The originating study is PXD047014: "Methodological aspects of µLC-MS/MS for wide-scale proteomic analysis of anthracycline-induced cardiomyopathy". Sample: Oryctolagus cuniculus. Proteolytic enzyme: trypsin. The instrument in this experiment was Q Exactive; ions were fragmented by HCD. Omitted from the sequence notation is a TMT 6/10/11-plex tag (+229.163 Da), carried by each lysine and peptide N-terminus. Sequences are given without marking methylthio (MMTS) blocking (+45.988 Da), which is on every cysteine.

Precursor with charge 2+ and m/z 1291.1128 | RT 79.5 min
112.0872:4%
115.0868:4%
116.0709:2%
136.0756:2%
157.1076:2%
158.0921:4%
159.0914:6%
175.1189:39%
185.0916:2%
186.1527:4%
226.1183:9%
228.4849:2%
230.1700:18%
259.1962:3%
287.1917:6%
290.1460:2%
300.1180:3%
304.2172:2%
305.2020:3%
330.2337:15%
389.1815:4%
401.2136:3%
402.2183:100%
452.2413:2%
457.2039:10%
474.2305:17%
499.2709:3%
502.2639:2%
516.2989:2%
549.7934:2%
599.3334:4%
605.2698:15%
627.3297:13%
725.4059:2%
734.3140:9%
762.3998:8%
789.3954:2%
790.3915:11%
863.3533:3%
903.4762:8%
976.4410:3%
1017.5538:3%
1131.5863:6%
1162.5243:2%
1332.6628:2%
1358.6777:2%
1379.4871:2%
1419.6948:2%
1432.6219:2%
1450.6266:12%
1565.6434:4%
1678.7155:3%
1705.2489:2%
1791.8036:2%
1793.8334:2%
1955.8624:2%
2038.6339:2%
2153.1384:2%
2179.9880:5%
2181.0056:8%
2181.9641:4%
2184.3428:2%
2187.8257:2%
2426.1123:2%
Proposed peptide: GDPQYLLDSNSWIEEMPSDR (confidence 0.99)
Mods: only the fixed ones
Elemental formula: C109[13C]4H170N27[15N]O39S
Monoisotopic mass: 2580.2005 Da
Explained intensity: 83%
Cleavages seen: 17 of 19
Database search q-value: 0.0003
Taxon: Oryctolagus cuniculus
Measured neutral mass: 2580.211 Da
Peaks accounted for: immonium R-NH3 = 112.09 | immonium Y = 136.08 | y(1)-H2O+ = 157.11 | y(1)-NH3+ = 158.09 | immonium W = 159.09 | y(1)+ = 175.12 | internal-PS = 185.09 | internal-PQ = 226.12 | intact tag = 230.17 | a(1)+ = 259.20 | b(1)+ = 287.19 | y(2)+ = 290.15 | internal-PSD = 300.12 | internal-PQY = 389.18 | b(2)+ = 402.22 | y(4)-NH3+ = 457.20 | y(4)+ = 474.23 | b(3)+ = 499.27 | internal-PQYL = 502.26 | a(4)+ = 599.33 | y(5)+ = 605.27 | b(4)+ = 627.33 | y(6)+ = 734.31 | a(5)+ = 762.40 | b(5)+ = 790.39 | y(7)+ = 863.35 | b(6)+ = 903.48 | y(8)+ = 976.44 | b(8)+ = 1131.59 | y(9)+ = 1162.52 | b(10)+ = 1332.66 | b(11)+ = 1419.69 | y(12)-H2O+ = 1432.62 | y(12)+ = 1450.63 | y(13)+ = 1565.64 | y(18)+ = 2179.99 | y(18)+ M+1 = 2181.01